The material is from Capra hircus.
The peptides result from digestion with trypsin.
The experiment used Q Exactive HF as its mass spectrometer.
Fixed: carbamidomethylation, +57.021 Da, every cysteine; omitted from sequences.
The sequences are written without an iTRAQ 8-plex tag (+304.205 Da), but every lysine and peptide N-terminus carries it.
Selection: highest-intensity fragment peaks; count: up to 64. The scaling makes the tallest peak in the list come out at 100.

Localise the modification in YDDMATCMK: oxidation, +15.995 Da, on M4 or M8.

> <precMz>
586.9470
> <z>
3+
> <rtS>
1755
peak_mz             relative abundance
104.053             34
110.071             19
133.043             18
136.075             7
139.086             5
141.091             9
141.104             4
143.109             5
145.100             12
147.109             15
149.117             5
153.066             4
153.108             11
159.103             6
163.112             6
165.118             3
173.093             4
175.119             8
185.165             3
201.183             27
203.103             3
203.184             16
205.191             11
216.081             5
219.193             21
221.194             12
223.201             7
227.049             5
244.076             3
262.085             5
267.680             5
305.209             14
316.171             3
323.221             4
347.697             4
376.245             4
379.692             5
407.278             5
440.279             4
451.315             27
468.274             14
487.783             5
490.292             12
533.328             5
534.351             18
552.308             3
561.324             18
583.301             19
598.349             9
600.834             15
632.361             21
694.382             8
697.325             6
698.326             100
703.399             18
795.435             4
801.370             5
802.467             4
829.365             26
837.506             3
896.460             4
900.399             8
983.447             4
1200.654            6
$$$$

M8 is the site: YDDMATCM(ox)K. M8, not M4, is consistent with y2 at 598.349, b4 at 829.365 and b5 at 900.399.

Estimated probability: 0.99
Ion assignments:
- b3, 698.326
- immonium M, 104.053
- y1, 451.315
- b4, 829.365
- b2, 583.301
- immonium C(cam), 133.043
- y2-CH4SO, 534.351
- whole tag, 305.209
- b1, 468.274
- y2, 598.349
- y3-CH4SO, 694.382
- b5, 900.399
- immonium Y, 136.075
- a4, 801.370
- y3(2+), 379.692
- a1, 440.279
- b6-H2O, 983.447
Likely co-fragmented peptide: AGGAAAVITEPEHTKER (4+), giving y1 175.119, b3 490.292, b4 561.324, b5 632.361, b6 703.399, b7 802.467, y4 837.506, y7 1200.654